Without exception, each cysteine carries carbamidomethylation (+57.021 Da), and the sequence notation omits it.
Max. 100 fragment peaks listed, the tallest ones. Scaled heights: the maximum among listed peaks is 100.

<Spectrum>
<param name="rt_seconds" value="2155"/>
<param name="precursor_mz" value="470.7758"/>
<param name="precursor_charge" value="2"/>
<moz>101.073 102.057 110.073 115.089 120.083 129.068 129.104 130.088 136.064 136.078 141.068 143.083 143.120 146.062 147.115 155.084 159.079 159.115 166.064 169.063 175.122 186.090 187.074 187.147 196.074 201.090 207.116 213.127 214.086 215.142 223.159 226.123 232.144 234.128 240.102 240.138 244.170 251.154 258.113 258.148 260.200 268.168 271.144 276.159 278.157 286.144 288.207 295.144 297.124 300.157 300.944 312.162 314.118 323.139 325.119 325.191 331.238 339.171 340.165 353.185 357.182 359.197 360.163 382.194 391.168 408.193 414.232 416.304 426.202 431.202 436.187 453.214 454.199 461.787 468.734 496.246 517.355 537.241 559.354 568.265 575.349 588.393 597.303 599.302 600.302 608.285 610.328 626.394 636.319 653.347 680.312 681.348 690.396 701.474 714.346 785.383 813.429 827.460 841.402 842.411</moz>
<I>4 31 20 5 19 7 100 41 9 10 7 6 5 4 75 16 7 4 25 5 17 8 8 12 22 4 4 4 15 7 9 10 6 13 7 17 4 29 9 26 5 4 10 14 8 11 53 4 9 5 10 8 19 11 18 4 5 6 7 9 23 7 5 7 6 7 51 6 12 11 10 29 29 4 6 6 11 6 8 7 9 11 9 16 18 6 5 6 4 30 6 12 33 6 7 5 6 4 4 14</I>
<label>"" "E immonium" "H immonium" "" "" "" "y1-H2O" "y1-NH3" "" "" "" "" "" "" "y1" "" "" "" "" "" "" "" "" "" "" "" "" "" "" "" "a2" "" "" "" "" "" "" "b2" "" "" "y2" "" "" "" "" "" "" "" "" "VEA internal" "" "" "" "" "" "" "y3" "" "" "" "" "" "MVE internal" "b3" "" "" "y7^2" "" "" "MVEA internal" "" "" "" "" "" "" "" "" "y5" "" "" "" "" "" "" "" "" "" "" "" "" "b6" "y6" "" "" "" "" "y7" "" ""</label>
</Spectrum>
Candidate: IHMVEAIK
Assignment confidence: firm
Runners-up: nothing close
PTMs: none
Chemical formula: C42H73N11O11S
Calculated mass: 939.5212 Da
Explained intensity: 34%
Cleavages seen: 6 of 7
Neutral mass: 939.537 Da

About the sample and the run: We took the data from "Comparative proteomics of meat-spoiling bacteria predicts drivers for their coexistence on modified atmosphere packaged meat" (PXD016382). Sample conditions: material: bacterial cells; medium: meat simulation medium; time: exponential growth phase. Protease: trypsin. Spectra from Q Exactive HF-X, fragmentation method HCD.